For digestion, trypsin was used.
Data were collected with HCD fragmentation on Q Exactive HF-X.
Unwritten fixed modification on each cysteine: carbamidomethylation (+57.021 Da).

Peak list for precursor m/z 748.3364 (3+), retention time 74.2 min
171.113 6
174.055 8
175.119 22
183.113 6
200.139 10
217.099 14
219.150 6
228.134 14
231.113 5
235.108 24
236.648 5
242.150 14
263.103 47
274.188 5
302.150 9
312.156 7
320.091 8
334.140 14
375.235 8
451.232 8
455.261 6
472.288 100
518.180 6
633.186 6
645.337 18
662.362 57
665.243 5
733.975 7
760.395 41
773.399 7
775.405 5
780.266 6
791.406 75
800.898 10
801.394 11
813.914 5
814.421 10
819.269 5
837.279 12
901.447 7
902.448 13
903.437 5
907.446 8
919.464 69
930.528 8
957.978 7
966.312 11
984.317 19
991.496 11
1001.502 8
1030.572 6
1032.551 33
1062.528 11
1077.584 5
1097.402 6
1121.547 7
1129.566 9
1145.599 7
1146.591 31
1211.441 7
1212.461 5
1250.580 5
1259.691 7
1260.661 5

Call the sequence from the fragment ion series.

The precursor sits at m/z 748.3364 with charge 3+, so the neutral mass is 2241.987 Da.

y series, reading in from the C-terminus, initial value water plus a proton (19.018):
y1 175.119: +156.101 = R
y2 274.188: +99.069 = V
y3 375.235: +101.047 = T
y4 472.288: +97.053 = P
y5 662.362: +190.074 = W(+3.99)
y6 791.406: +129.044 = E
y7 919.464: +128.058 = Q
y8 1032.551: +113.087 = L/I
y9 1146.591: +114.040 = N
y10 1259.691: +113.100 = L/I
Delta mass, final y ion to intact peptide (MH+): 983.30 = residues left unassigned

b fragments, read from the N-terminus, starting with one proton (1.007):
b2 263.103: +262.096 = a gap that may be D + F, or M + M (this step gives no order)
b3 334.140: +71.037 = A
b(n) 665.243: +331.103 = residues left unassigned
b(n) 780.266: +115.023 = D
b(n) 837.279: +57.013 = G
b(n) 984.317: +147.038 = M(+15.99)
b(n) 1097.402: +113.085 = L/I
b(n) 1211.441: +114.039 = N

Reading, N- to C-terminus: <gap 262.096>A<gap 331.103>DGM[+15.9949]LNLQEW[+3.9949]PTVR (unresolved stretches are given as masses). Any L could be I.

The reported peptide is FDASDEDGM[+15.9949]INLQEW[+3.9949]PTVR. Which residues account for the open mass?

Gap 262.096 -> FD (262.095)
Gap 331.103 -> SDE (331.102)
The peptide's calculated mass is 2241.985 Da.

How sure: strong, 90%
Fragment ions:
y1: 175.119
y4-NH3 2+: 228.134
a2: 235.108
y4 2+: 236.648
internal LQ: 242.150
b2: 263.103
y2: 274.188
internal DGM[+15.9949]: 320.091
b3: 334.140
y3: 375.235
y7-H2O 2+: 451.232
y4-NH3: 455.261
y4: 472.288
y5-NH3: 645.337
y5: 662.362
b6: 665.243
y6-H2O: 773.399
b7: 780.266
y6: 791.406
b8-H2O: 819.269
b8: 837.279
y7-H2O: 901.447
y7-NH3: 902.448
y7: 919.464
b9-H2O: 966.312
b9: 984.317
y8: 1032.551
b10: 1097.402
y9-NH3: 1129.566
y9: 1146.591
b11: 1211.441
y10: 1259.691